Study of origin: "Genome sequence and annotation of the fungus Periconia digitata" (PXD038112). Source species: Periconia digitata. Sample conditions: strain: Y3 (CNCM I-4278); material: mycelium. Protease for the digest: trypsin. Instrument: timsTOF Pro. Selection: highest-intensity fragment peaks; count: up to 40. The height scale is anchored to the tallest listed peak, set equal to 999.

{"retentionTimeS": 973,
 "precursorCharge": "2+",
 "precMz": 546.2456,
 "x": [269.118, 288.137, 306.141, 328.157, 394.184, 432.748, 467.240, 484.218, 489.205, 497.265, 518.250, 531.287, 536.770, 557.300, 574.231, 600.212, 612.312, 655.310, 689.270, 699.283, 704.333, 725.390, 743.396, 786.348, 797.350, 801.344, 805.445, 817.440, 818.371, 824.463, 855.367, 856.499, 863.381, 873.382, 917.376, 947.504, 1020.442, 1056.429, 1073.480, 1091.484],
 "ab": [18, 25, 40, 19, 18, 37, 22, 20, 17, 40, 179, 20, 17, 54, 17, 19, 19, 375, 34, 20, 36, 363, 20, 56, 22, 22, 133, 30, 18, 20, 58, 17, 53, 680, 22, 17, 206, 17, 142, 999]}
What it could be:
1) AFSMHDIDR, probability 99%
Mods: none
Precursor mass error: -9.1 ppm
Bond coverage: 7 of 8
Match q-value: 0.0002
From protein: Arginase (PDIGIT_LOCUS7705, A0A9W4XVK1)
Protein positions: 216-224
Organism: Periconia digitata
Stretches of unproven order: I7-D8
Fragment annotation:
288.137 b3-H2O
306.141 b3
328.157 y5 2+
518.250 y4
574.231 b5
655.310 y5
689.270 b6
786.348 y6
855.367 y7-H2O
873.382 y7
917.376 b8
1020.442 y8
1091.484 precursor